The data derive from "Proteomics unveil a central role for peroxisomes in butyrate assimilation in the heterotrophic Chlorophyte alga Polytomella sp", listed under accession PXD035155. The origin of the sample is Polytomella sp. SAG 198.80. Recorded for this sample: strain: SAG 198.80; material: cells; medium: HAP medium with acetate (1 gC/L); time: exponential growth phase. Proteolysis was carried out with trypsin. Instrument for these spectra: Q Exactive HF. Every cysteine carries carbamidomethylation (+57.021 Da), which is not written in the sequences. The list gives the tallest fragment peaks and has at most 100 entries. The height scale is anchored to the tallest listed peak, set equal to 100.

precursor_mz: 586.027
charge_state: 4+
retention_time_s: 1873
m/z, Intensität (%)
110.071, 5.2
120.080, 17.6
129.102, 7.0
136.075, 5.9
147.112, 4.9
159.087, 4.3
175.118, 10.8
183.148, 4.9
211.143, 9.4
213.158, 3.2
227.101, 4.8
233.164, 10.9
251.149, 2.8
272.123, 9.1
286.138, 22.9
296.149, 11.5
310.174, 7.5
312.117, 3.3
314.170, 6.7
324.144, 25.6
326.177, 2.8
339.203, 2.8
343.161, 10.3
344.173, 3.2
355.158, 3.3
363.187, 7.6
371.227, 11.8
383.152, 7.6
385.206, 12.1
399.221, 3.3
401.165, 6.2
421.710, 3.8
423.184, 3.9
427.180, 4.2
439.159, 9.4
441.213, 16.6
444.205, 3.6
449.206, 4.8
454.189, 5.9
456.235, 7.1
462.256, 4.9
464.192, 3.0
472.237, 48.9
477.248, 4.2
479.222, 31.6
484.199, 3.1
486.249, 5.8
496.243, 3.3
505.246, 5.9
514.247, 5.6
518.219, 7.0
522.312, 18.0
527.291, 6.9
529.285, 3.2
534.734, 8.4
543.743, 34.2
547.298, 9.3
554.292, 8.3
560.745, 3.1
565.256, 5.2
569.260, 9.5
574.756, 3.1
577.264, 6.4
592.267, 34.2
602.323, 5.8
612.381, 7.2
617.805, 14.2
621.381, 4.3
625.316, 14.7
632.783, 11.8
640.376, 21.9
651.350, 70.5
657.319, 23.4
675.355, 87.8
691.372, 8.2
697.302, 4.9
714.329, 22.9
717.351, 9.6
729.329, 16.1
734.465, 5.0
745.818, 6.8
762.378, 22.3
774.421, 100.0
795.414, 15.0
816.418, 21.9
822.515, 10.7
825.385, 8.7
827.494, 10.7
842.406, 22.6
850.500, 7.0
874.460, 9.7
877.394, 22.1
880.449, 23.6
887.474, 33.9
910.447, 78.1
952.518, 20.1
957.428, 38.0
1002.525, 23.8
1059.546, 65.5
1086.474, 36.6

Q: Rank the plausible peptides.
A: KYGHNEIDEPMFTQPLMYK (0.99)

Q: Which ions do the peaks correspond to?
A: 147.112 is y1 +K; 310.174 is y2 +Y; 441.213 is y3 +M; 554.292 is y4 +L; 651.350 is y5 +P; 326.177 is y5++; 880.449 is y7 +TQ; 486.249 is b4; 729.329 is b6 +NE; 842.406 is b7 +I; 421.710 is b7++; 957.428 is b8 +D; 479.222 is b8++; 1086.474 is b9 +E; 543.743 is b9++; 592.267 is b10++ +P; 129.102 is y1-H2O; 762.378 is y6-NH3; 825.385 is b7-NH3; 534.734 is b9-H2O++; 505.246 is PLMY internal; 110.071 is immonium H; 120.080 is immonium F; 136.075 is immonium Y

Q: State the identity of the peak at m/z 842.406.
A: At m/z 842.406 the ion is b7, which denotes the first 7 residues (KYGHNEI), charge 1+.

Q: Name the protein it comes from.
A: 2-oxoglutarate dehydrogenase, mitochondrial (PPAR00522_LOCUS21743, A0A7S0YTI5, Polytomella parva), residues 496 to 514.